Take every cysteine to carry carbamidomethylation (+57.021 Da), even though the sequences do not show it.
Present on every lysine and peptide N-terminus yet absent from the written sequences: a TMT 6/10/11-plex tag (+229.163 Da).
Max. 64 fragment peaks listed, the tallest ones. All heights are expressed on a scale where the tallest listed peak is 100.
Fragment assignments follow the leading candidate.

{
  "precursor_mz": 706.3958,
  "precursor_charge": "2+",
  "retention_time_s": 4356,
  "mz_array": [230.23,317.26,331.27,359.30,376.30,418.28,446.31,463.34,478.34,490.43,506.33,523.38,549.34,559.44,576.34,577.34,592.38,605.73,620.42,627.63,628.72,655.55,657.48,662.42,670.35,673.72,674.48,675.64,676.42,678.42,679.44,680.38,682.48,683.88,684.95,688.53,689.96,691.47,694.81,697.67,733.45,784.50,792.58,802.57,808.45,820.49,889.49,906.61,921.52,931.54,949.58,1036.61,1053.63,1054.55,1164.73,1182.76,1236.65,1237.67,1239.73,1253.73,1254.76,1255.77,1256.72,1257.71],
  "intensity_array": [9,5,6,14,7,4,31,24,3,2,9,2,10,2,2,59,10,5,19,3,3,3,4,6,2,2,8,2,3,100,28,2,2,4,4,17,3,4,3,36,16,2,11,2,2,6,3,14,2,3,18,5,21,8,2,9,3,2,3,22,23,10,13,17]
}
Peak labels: 331.27 is a1+; 359.30 is b1+; 376.30 is y1+; 446.31 is y2-NH3+; 463.34 is y2+; 478.34 is a2+; 506.33 is b2+; 592.38 is y3+ or a3+; 620.42 is b3+; 662.42 is y4-NH3+; 679.44 is y4+; 680.38 is y4+ 13C; 697.67 is p-H2O++; 733.45 is b4+; 792.58 is y5+; 802.57 is b5-H2O+; 820.49 is b5+; 889.49 is y6-NH3+; 906.61 is y6+; 921.52 is a6+; 931.54 is b6-H2O+; 949.58 is b6+; 1053.63 is y7+; 1054.55 is y7+ 13C
Candidates:
#1 EFNLSESK	0.99
Mods: only the fixed ones
Formula: C57[13C]8H104N12[15N]2O20
Monoisotopic mass: 1410.7760 Da
Share of listed intensity explained: 44%
Backbone bonds with an ion: 7 of 7
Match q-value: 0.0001
Protein match: Intermembrane lipid transfer protein VPS13B (VPS13B, Q7Z7G8)

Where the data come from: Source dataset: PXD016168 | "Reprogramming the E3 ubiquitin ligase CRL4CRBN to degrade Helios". Source organism: Homo sapiens. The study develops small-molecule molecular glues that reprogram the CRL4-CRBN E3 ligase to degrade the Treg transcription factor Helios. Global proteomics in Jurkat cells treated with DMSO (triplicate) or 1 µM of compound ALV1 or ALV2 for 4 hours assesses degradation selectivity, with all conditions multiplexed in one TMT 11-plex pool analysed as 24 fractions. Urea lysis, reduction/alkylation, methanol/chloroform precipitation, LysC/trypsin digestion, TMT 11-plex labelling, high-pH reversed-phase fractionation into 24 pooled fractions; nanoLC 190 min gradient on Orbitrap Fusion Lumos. Recorded for this sample: run type: fraction series; strain: Jurkat; material: cells; health: T-cell acute lymphoblastic leukemia cell line; time: 4 hours; tmt channels: vehicle (DMSO) x3, ALV1 1 µM, ALV2 1 µM; fraction: 14. Proteolysis: trypsin. Which instrument and fragmentation? Orbitrap Fusion Lumos and CID. Fragment masses are of low resolution, good to about 0.5 m/z.